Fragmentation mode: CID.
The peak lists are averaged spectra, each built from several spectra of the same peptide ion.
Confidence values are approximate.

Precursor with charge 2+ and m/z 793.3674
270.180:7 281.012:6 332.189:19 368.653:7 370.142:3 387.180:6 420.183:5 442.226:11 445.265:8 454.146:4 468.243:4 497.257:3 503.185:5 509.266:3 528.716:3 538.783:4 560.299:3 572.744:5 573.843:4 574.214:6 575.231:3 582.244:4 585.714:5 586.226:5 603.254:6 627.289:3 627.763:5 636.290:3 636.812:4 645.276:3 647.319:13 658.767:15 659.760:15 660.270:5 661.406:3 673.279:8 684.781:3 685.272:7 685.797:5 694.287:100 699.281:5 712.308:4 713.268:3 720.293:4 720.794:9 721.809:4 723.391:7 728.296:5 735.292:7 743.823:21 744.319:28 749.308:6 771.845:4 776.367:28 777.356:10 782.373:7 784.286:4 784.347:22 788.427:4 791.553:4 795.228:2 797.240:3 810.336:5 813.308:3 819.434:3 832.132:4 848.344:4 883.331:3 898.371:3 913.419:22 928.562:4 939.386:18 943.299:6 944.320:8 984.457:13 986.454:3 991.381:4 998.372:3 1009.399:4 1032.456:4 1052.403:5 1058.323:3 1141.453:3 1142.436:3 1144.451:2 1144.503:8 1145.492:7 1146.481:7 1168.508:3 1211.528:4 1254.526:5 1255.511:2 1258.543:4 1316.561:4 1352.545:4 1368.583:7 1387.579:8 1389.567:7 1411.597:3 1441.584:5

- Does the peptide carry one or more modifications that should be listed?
  Yes, the peptide has carbamidomethylation on C6.

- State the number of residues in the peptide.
  Peptide length = 15 residues.

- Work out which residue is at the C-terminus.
  K (lysine).

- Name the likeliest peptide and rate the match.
  VVAGDC(cam)AHESDINAK
Probability: 0.99

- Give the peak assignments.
  y3+ (332.189); y4+ (445.265); y5+ (560.299); y6+ (647.319); y7+ (776.367); y8+ (913.419); y9+ (984.457); y10+ (1144.503); y10++ (572.744); y12+ (1316.561); y12++ (658.767); y13+ (1387.579); y13++ (694.287); y14++ (743.823); b3+ (270.180); b5+ (442.226); b7+ (673.279); b8+ (810.336); b9+ (939.386); b11+ (1141.453); b12+ (1254.526); b12++ (627.763); b13+ (1368.583); b13++ (684.781); b14++ (720.293); y13-H2O++ (685.272); y13-NH3++ (685.797); y14-NH3++ (735.292); precursor-H2O++ (784.347); y14++ iso1 (744.319); y10+ iso1 (1145.492); y10+ iso2 (1146.481); b12+ iso1 (1255.511)

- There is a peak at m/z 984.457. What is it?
  Peak m/z 984.457 -> y9+: the last 9 residues (AHESDINAK), charge 1+.

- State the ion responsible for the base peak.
  For m/z 694.287, the assignment is y13++: the last 13 residues (AGDCAHESDINAK), charge 2+.

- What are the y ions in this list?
  y3, y4, y5, y6, y7, y8, y9, y10, y12, y13 and y14.

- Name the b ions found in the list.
  b3, b5, b7, b8, b9, b11, b12, b13 and b14.